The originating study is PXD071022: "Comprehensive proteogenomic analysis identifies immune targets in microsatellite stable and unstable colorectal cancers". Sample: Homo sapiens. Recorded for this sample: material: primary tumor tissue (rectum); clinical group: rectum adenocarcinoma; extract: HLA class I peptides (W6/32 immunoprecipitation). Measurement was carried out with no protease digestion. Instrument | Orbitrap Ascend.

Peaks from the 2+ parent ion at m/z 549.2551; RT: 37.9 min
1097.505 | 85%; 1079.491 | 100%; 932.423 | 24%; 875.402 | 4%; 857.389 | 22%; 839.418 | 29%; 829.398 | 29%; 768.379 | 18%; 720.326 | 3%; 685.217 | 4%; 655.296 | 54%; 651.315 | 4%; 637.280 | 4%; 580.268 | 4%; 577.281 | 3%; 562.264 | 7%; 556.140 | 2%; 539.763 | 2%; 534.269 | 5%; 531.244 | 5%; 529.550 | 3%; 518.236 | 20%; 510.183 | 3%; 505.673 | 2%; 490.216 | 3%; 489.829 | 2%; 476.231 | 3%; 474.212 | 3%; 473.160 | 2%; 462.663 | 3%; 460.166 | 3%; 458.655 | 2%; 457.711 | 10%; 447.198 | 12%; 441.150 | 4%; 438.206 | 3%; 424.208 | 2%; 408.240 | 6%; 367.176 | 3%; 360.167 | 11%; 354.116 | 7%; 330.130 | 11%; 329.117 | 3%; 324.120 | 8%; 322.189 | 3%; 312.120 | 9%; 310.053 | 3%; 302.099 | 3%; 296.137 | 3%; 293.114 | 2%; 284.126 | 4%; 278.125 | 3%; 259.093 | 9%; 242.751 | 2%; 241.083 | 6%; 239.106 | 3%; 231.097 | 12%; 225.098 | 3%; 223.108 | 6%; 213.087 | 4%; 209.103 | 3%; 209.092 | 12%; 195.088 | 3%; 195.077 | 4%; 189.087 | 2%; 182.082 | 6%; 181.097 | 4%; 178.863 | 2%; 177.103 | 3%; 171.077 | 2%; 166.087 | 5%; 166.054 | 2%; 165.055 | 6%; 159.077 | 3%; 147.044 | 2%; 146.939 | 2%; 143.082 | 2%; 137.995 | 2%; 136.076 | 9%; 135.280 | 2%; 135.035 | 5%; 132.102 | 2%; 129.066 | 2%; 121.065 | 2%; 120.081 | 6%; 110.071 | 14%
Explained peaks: {"y1": 166.087, "y2": 223.108, "y3": 360.167, "y4": 447.198, "y5": 518.236, "y6": 655.296, "y7": 768.379, "y8": 839.418, "b2": 259.093, "b3": 330.130, "b5": 580.268, "b6": 651.315, "b8": 875.402, "b8²⁺": 438.206, "b9": 932.423, "y6-H2O": 637.280, "b2-H2O": 241.083, "b3-H2O": 312.120, "b5-H2O": 562.264, "b7-H2O": 720.326, "b8-H2O": 857.389, "b9-H2O²⁺": 457.711, "a2": 231.097, "prec": 1097.505, "internal AS": 159.077, "internal HG": 195.088, "internal HA": 209.103, "internal SH": 225.098, "internal HAS-H2O": 278.125, "internal HAS": 296.137, "internal ALH": 322.189, "Imm-H": 110.071, "Imm-F": 120.081}
Assignment: EEALHASHGF
Probability: 0.99
Not ruled out: none
Formula: C48H68N14O16; Precursor mass error: +1.7 ppm; Explained intensity: 57%; Backbone bonds with an ion: 8 of 9